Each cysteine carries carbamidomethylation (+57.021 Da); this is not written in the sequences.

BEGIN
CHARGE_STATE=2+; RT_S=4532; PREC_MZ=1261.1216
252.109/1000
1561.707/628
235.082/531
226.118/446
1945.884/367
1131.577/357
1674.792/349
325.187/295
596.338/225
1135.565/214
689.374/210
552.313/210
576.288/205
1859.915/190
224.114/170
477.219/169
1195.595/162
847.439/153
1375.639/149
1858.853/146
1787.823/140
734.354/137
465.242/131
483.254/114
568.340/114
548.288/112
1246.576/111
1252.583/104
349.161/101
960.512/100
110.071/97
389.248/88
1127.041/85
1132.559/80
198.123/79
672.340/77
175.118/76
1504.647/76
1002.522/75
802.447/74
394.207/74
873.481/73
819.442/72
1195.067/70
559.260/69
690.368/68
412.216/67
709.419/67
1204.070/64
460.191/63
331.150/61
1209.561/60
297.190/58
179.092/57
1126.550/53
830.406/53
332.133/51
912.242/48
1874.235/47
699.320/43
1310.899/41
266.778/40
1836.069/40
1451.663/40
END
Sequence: NHPQVSALLGEEDEEALHYLTR (0.99)
Chemical formula: C109H169N31O38
Calculated mass: 2520.2245 Da
Precursor error: +1.7 ppm
Bonds covered: 14 of 21
From protein: Protein SET (SET, Q01105)
Location: 101-122
Species: Homo sapiens
Order not fixed by the main ion series: N1-H2, S6-A7, G10-E11, E12-D13, E14-A16, L20-T21
Ion assignments: 252.11 (b2), 1561.71 (y13), 235.08 (b2-NH3), 226.12 (internal PQ), 1131.58 (y9), 1674.79 (y14), 325.19 (internal PQV), 596.34 (internal PQVSAL), 1135.57 (y20^2), 689.37 (y5), 552.31 (y4), 576.29 (b5), 224.11 (a2), 477.22 (b4), 847.44 (b8), 1375.64 (y11), 734.35 (b7), 483.25 (internal PQVSA), 548.29 (a5), 349.16 (b3), 110.07 (H immonium), 389.25 (y3), 1127.04 (y20-NH3^2), 198.12 (internal PQ-CO), 672.34 (y5-NH3), 175.12 (y1), 802.45 (y6), 819.44 (a8), 559.26 (b5-NH3), 412.22 (internal PQVS), 460.19 (b4-NH3), 331.15 (b3-H2O), 1126.55 (y20-H2O^2), 830.41 (b8-NH3), 332.13 (b3-NH3)

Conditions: The sample analysed here came from Homo sapiens. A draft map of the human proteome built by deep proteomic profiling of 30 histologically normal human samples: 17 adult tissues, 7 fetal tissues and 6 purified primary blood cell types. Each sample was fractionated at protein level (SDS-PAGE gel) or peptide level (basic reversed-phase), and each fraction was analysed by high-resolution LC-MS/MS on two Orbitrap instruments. Conditions of this sample: clinical group: histologically normal; time: adult; material: B cells; extract: basic reversed-phase peptide fractionation; method: basic reversed-phase fractionation, LTQ Orbitrap Elite; fraction: 13. The technique used to fragment the peptides was HCD.